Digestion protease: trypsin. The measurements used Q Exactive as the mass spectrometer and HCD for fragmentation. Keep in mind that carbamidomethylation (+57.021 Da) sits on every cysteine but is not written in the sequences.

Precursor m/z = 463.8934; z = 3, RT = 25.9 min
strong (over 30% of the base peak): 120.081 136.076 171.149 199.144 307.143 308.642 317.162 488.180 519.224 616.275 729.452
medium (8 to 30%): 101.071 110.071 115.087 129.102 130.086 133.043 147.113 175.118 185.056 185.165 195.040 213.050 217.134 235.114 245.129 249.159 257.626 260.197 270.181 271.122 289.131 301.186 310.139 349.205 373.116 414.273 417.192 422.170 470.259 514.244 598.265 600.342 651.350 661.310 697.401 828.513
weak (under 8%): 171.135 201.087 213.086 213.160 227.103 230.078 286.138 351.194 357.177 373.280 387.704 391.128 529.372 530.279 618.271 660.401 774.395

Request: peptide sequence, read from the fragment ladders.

In neutral form, the 3+ precursor at m/z 463.8934 has a mass of 1388.658 Da.

y ladder, read from the C-terminal end, beginning with water plus a proton (19.018):
y1 147.113: +128.095 = K
y2 307.143: +160.030 = C(+57.02)
y3 422.170: +115.027 = D
y4 519.224: +97.054 = P
y5 616.275: +97.051 = P
Intact peptide (MH+) less the final y ion: 773.39 = a gap, not read here

With a proton (1.007) as the starting point, the b ladder from the N-terminus reads:
b2 289.131: +288.124 = possibly C(+57.02) + K (order not shown)
b3 417.192: +128.061 = Q
b4 514.244: +97.052 = P
b5 661.310: +147.066 = F
b6 774.395: +113.085 = L/I

These steps get as far as <288.124>QPFLPPDCK, leaving the gaps open. L is written for L/I.

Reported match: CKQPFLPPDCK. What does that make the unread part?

288.124 = C[+57.0215]K (calculated 288.126)
Its calculated mass is 1388.658 Da, and the precursor gives 1388.658.

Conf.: confident
Peak assignments: 101.071 Q immonium; 120.081 F immonium; 129.102 y1-H2O; 130.086 y1-NH3; 133.043 a1; 147.113 y1; 257.626 b4^2+; 271.122 b2-H2O; 289.131 b2; 307.143 y2; 308.642 y5^2+; 310.139 PPD internal; 373.116 PDC internal; 387.704 b6^2+; 417.192 b3; 422.170 y3; 514.244 b4; 519.224 y4; 598.265 y5-H2O; 616.275 y5; 661.310 b5; 774.395 b6
Probable co-eluting peptide: VVAEGVLIK (2+), giving 199.144 b2; 260.197 y2; 270.181 b3; 373.280 y3; 529.372 y5; 729.452 y7; 828.513 y8